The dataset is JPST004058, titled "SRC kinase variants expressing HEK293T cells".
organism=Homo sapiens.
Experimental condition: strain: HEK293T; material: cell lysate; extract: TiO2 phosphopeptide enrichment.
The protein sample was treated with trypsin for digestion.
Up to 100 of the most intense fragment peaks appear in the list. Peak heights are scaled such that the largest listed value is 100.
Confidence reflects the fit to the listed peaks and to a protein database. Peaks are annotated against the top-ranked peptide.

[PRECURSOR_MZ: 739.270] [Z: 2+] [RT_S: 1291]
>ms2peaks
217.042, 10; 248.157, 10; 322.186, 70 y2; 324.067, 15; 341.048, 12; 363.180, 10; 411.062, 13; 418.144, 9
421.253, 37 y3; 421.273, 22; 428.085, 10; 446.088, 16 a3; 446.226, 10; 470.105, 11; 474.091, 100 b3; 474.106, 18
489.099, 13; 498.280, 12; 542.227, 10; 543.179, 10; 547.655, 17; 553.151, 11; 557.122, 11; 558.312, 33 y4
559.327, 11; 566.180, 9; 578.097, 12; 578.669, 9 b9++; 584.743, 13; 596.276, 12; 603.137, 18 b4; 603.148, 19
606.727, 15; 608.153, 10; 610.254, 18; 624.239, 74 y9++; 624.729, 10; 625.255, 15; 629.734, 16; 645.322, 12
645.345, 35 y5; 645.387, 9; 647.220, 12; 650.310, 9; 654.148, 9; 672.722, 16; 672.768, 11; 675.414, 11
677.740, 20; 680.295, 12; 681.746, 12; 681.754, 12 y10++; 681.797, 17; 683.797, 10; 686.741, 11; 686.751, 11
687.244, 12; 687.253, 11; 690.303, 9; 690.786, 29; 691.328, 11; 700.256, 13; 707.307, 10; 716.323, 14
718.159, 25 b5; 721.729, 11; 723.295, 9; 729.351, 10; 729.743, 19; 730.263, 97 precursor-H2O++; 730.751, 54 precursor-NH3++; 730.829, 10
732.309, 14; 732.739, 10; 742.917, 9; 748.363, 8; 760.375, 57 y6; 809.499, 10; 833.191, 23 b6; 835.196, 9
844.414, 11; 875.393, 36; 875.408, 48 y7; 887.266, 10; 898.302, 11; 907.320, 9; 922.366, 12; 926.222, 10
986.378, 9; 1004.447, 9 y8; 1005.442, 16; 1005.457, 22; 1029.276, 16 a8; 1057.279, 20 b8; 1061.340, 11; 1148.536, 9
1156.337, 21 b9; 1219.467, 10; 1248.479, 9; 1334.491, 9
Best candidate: DDY[+79.9663]EDDSHVFR
Est. probability: 0.99
Other candidates: n/a
Modifications: phosphorylation on Y3 | Explained intensity: 44% | Bond coverage: 9 of 10 | Taxon: Homo sapiens | Residues whose order the peaks leave open: F10-R11